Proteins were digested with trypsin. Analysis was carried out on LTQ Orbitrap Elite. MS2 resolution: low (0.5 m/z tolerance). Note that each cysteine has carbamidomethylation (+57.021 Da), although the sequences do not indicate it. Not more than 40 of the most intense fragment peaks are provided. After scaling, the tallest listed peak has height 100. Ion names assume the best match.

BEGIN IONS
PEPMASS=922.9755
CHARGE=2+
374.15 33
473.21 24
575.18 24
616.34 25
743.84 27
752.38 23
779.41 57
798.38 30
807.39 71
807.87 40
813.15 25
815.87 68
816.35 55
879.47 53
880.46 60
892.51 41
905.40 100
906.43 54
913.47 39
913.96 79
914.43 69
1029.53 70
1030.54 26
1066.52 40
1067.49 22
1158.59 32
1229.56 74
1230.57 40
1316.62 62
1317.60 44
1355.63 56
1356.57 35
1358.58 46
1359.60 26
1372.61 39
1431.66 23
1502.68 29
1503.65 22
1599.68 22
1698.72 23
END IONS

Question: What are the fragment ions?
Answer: 616.34: y5 or b6 | 743.84: b13++ | 779.41: y6 | 798.38: b8-H2O | 815.87: y14++ | 816.35: b8 | 892.51: y7 | 913.96: precursor-H2O++ | 1029.53: y8 | 1030.54: y8 iso1 | 1066.52: b10 | 1067.49: b10 iso1 | 1158.59: y9 | 1229.56: y10 or b11 | 1316.62: y11 | 1317.60: y11 iso1 | 1358.58: b12 | 1359.60: b12 iso1 | 1431.66: y12 | 1502.68: y13 | 1503.65: y13 iso1 | 1599.68: b14 | 1698.72: b15

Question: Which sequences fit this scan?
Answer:
1. TIQADSAEHLYEQLVK - 99%